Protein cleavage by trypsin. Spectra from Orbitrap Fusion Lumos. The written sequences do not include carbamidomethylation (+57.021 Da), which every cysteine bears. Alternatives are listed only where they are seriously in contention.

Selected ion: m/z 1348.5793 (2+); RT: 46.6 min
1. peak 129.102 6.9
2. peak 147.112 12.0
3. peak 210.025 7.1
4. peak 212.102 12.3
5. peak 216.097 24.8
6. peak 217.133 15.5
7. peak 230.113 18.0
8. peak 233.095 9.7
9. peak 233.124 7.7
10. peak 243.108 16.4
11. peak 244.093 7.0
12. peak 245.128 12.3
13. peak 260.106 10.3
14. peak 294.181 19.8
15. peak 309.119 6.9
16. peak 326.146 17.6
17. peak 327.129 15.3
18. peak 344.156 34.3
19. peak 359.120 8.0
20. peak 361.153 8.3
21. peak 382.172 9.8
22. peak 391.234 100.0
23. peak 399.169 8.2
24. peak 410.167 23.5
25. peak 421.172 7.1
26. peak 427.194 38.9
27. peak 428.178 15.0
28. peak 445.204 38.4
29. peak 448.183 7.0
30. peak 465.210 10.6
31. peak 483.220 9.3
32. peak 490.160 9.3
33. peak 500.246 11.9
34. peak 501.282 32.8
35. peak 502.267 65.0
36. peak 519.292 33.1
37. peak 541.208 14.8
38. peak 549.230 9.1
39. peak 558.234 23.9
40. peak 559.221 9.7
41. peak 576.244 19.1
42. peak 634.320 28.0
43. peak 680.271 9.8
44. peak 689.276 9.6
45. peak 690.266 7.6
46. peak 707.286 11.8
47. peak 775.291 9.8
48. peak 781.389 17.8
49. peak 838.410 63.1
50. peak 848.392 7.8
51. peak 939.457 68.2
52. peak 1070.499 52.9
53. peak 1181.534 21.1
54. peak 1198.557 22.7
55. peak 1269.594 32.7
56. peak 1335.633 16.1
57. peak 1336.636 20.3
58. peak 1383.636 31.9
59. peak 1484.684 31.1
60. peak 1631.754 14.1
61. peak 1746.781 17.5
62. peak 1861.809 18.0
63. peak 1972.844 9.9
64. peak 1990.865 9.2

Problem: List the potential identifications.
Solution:
1) TNQTMMQDDFTNAQMTGFDQPFK (98%)

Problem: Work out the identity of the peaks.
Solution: 147.112 [y1 +K], 294.181 [y2 +F], 391.234 [y3 +P], 519.292 [y4 +Q], 634.320 [y5 +D], 781.389 [y6 +F], 838.410 [y7 +G], 939.457 [y8 +T], 1070.499 [y9 +M], 1198.557 [y10 +Q], 1269.594 [y11 +A], 1383.636 [y12 +N], 1484.684 [y13 +T], 1631.754 [y14 +F], 1746.781 [y15 +D], 1861.809 [y16 +D], 216.097 [b2 +TN], 344.156 [b3 +Q], 445.204 [b4 +T], 576.244 [b5 +M], 707.286 [b6 +M], 129.102 [y1-H2O], 501.282 [y4-H2O], 502.267 [y4-NH3], 1181.534 [y10-NH3], 1972.844 [y17-NH3], 326.146 [b3-H2O], 327.129 [b3-NH3], 427.194 [b4-H2O], 428.178 [b4-NH3], 558.234 [b5-H2O], 559.221 [b5-NH3], 689.276 [b6-H2O], 212.102 [internal QT-H2O], 217.133 [internal PF-CO], 230.113 [internal QT], 233.095 [internal TM], 243.108 [internal NQ], 244.093 [internal QD], 245.128 [internal PF], 260.106 [internal MQ], 359.120 [internal QDD], 361.153 [internal QTM], 421.172 [internal TGFD], 448.183 [internal GFDQ], 490.160 [internal MQDD]

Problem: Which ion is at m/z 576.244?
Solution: The signal at m/z 576.244 is annotated b5: the first 5 residues (TNQTM), charge 1+.